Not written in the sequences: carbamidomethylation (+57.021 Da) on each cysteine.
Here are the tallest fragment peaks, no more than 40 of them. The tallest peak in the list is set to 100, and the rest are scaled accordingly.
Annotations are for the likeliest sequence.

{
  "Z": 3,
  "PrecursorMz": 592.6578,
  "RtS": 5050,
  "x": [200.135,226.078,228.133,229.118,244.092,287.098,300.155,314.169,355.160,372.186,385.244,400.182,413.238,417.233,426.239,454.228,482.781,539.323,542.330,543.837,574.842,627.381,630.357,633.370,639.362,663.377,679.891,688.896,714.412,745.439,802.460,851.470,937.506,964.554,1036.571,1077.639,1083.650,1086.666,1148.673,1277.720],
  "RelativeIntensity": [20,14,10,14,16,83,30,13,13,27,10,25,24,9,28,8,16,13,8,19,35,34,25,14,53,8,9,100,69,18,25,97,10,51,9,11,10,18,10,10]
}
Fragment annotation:
627.381,y5
714.412,y6 +S
851.470,y7 +H
426.239,y7^2
964.554,y8 +I
482.781,y8^2
1077.639,y9 +I
539.323,y9^2
1148.673,y10 +A
574.842,y10^2
1277.720,y11 +E
639.362,y11^2
688.896,y12^2 +V
745.439,y13^2 +I
802.460,y14^2 +N
287.098,b2 +(+43.01)-EN
400.182,b3 +I
417.233,y7-H2O^2
630.357,y11-H2O^2
679.891,y12-H2O^2
372.186,a3
228.133,internal NI
229.118,internal VE
300.155,internal VEA
314.169,internal EAI
413.238,internal IVEA
Top hit: (+43.01)-ENIVEAIIHSPELIR (confidence 0.99)
Modified residues: carbamylation on the N-terminus | Share of listed intensity explained: 83% | Bond coverage: 10 of 14 | Order taken from the database: P11-R15

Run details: The biological source of the sample is Homo sapiens. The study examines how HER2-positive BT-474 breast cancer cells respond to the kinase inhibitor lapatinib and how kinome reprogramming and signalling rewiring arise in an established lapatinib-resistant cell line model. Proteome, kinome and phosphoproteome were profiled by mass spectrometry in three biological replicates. Sample details: strain: BT-474; material: cultured breast cancer cells; extract: full proteome, hydrophilic strong anion exchange fractionation; fraction: 12. The proteins had been digested by trypsin. The spectra were recorded with HCD fragmentation.